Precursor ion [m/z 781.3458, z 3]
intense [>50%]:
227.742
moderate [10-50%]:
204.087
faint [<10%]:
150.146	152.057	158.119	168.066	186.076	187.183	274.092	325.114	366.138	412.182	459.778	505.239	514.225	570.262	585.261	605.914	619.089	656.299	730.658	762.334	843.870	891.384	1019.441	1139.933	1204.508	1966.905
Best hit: AAGGDAAAAPGEQAGGAGAEGAEGGESR
Conf.: 0.90
Mods: none; Error: -0.5 ppm; Backbone bonds with an ion: 8 of 27; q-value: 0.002; Peptide ends: one end was not made by the enzyme
Fragment annotation: {"y5": 505.239, "y8": 762.334, "y9": 891.384, "y11": 1019.441, "y14": 1204.508, "y19++": 843.870, "b7": 514.225, "b8": 585.261, "b9": 656.299}

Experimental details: The digesting enzyme was trypsin. Which fragmentation method? HCD.